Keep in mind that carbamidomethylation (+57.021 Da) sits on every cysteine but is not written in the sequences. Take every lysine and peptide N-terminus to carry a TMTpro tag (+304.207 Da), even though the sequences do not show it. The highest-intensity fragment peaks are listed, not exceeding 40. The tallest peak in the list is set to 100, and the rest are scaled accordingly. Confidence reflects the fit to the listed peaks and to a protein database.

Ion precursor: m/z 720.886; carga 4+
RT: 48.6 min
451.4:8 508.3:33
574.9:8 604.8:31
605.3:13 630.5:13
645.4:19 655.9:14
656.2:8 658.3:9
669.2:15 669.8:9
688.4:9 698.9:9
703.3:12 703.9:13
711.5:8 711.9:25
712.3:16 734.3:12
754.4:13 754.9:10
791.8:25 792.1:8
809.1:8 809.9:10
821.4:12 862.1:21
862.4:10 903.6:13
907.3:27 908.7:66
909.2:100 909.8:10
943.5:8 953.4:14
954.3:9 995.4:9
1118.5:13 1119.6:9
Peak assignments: {"y1": 451.4, "y2": 508.3, "y3": 645.4, "y7^2": 703.9, "y8^2": 754.4, "y10^2": 862.1, "y11^2": 943.5, "b4": 734.3, "b5": 821.4, "b7": 995.4, "b15^2": 1118.5, "y5^2 or y10^3": 574.9}
Sequence: DVSQSSSYSQTEEKAHGK
Posterior probability: 0.99
Elemental formula: C104[13C]21H201N27[15N]6O43
Share of listed intensity explained: 25%
Backbone bonds with an ion: 9 of 17
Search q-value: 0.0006
From protein: Semenogelin II (A0A5F8AN13)
Organism: Macaca mulatta
Neutral mass: 2879.515 Da
Order not fixed by the main ion series: D1-Q4, S9-Q10, E12-A15

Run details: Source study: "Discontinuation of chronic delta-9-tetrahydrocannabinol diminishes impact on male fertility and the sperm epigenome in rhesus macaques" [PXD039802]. The material is from Macaca mulatta. Protein cleavage by trypsin. Instrument | Orbitrap Fusion. Fragments were measured at unit resolution, so match them within 0.5 m/z.